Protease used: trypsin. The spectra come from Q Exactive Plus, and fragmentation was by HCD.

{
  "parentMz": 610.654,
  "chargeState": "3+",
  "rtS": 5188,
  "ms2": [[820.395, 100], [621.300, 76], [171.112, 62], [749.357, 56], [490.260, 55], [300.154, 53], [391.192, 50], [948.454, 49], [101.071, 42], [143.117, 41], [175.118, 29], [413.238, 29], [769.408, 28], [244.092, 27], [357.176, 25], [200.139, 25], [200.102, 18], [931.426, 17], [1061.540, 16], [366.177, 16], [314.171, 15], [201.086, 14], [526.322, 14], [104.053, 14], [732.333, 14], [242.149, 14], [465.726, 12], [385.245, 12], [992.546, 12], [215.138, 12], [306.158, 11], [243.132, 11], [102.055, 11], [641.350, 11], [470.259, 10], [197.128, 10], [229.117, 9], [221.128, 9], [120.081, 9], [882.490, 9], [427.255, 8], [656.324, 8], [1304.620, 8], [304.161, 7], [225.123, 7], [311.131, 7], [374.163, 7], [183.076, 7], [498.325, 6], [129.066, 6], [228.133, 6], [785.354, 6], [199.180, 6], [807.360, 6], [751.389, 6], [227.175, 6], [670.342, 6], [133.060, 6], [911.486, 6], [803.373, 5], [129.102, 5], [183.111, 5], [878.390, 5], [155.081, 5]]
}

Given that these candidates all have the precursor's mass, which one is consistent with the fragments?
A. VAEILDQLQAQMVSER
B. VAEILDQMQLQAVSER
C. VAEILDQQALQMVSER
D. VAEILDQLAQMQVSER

The answer is A. The number of matched b and y ions is 17 for A, 12 for B, 14 for C and 15 for D.

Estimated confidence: firm, 99%
Assigned peaks: y1 = 175.118, y2 = 304.161, y3 = 391.192, y4 = 490.260, y5 = 621.300, y6 = 749.357, y7 = 820.395, y8 = 948.454, y9 = 1061.540, y11 = 1304.620, b2 = 171.112, b3 = 300.154, b4 = 413.238, b5 = 526.322, b6 = 641.350, b7 = 769.408, b8 = 882.490, y3-NH3 = 374.163, y6-NH3 = 732.333, y6-H2O 2+ = 366.177, y7-NH3 = 803.373, y8-NH3 = 931.426, y8-H2O 2+ = 465.726, b7-H2O = 751.389, b9-H2O = 992.546, a2 = 143.117, a4 = 385.245, a5 = 498.325, int(AE-H2O) = 183.076, int(IL-CO) = 199.180, int(QA) = 200.102, int(AE) = 201.086, int(EI-CO) = 215.138, int(EI-H2O) = 225.123, int(IL) = 227.175, int(LD) = 229.117, int(QL) = 242.149, int(EI) = 243.132, int(DQ) = 244.092, int(AEI) = 314.171, int(LDQ) = 357.176, int(AEIL) = 427.255, int(ILDQ) = 470.259, Q immonium = 101.071, E immonium = 102.055, M immonium = 104.053